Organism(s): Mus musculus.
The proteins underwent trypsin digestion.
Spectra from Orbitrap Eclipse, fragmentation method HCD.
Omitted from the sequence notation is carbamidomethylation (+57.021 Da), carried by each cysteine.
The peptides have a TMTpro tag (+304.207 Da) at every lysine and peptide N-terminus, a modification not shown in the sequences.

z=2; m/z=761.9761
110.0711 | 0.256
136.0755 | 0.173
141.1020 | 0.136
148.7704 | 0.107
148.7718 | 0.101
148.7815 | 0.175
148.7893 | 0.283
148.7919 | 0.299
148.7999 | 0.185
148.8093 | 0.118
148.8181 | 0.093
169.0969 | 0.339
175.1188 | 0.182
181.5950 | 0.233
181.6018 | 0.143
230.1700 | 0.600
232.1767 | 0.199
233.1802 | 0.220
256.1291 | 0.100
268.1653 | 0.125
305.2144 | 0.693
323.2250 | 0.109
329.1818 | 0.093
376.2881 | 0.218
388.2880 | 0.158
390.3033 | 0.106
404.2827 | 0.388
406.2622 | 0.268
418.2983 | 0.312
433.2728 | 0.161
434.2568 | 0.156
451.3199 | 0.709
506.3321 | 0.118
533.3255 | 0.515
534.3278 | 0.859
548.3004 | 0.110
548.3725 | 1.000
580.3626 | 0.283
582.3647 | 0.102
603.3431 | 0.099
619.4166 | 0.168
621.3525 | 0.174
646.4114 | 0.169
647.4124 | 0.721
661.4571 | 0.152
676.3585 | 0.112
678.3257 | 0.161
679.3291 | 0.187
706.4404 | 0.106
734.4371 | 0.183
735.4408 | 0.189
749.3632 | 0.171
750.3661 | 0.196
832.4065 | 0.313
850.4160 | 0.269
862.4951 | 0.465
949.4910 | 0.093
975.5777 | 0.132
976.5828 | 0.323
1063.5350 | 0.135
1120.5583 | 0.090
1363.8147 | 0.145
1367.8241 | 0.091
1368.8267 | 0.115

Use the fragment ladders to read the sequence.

The neutral mass of the precursor (m/z 761.9761, 2+) is 1521.938 Da.

The y ladder begins at 19.018 (water plus a proton) and is read from the C-terminus:
y1 451.3199: +432.3021 = K(+304.21)
y2 548.3725: +97.0526 = P
y3 661.4571: +113.0846 = L/I
How far from the last y ion to MH+? 861.49 = residues left unassigned

b ladder from the N-terminus, baseline proton = 1.007:
b1 406.2622: +405.2549 = T with the terminal +304.21
b3 621.3525: +215.0903 = a mass that would fit N + T, or Q + S
b4 734.4371: +113.0846 = L/I
b5 862.4951: +128.0580 = Q
b6 975.5777: +113.0826 = L/I
Between the last b ion and the whole peptide (MH+ - H2O): 529.36 = a mass that would fit K(+304.21) + P

Combined: T[gap 215.0903]LQLPK. These steps give only the mass of each gap. L = Leu or Ile.

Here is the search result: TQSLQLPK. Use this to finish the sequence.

Gap 215.0903 -> QS (215.091)
Total: 1521.938 Da calculated, 1521.938 Da from the precursor.

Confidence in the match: secure
Annotated peaks: cleaved tag (305.2144) | internal QSL (329.1818) | b1 (406.2622) | y1 (451.3199) | y2 (548.3725) | b3-H2O (603.3431) | b3 (621.3525) | y3 (661.4571) | a4 (706.4404) | b4 (734.4371) | b5 (862.4951) | b6 (975.5777)